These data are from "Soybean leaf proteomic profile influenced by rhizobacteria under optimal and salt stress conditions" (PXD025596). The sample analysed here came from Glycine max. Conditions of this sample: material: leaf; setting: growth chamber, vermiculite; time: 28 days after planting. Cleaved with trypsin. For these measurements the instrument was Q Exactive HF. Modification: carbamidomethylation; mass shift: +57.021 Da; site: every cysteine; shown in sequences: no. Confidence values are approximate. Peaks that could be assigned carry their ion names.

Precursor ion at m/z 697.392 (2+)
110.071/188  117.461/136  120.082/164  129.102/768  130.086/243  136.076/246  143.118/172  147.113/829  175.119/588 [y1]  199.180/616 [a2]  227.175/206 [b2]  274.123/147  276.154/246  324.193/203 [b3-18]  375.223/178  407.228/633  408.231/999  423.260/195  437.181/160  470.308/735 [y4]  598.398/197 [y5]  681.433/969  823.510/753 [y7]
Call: ILDDNPQKPVVR
Est. probability: 90%
Mods: none
Matched intensity: 34%
Source protein: Alpha-1,4 glucan phosphorylase (LOC100789789, I1KYU6)
Protein's organism: Glycine max
Residues whose order the peaks leave open: D3-N5, P6-Q7, P9-V11